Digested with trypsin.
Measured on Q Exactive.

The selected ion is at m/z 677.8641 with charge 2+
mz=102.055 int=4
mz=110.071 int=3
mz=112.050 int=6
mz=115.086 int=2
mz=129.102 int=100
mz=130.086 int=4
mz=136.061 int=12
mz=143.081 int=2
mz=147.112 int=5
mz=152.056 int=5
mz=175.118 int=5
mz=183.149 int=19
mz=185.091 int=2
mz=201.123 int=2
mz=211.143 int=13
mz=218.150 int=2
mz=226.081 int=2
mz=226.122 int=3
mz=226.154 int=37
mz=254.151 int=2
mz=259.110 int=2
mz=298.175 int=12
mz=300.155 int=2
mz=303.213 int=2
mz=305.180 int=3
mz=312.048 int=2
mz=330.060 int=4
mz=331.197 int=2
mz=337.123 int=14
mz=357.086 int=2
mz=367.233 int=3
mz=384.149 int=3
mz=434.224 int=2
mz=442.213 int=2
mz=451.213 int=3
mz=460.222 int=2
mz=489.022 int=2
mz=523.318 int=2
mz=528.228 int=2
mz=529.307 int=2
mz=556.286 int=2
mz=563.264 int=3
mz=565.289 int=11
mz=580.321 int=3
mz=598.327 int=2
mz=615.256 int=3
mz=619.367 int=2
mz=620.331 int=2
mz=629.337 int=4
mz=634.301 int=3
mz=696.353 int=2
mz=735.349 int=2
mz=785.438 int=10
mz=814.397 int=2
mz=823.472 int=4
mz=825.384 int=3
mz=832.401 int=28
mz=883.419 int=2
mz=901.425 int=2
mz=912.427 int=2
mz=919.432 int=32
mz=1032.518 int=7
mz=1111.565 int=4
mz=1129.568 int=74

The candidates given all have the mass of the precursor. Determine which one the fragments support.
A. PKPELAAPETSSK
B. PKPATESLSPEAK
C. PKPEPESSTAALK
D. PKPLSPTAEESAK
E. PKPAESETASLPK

Candidate D.

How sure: confident
Annotation: 102.06 = imm. E, 129.10 = y1-H2O, 130.09 = y1-NH3, 147.11 = y1, 183.15 = internal PL-CO, 185.09 = internal SP, 201.12 = y2-NH3, 211.14 = internal PL, 218.15 = y2, 226.15 = b2, 298.18 = internal PLS, 305.18 = y3, 434.22 = y4, 451.21 = y9-H2O²⁺, 460.22 = y9²⁺, 523.32 = b5, 528.23 = internal PTAEE, 556.29 = y11-H2O²⁺, 563.26 = y5, 565.29 = y11²⁺, 615.26 = internal PTAEES, 620.33 = y12-H2O²⁺, 629.34 = y12²⁺, 634.30 = y6, 735.35 = y7, 814.40 = y8-H2O, 832.40 = y8, 901.43 = y9-H2O, 919.43 = y9, 1032.52 = y10, 1111.57 = y11-H2O, 1129.57 = y11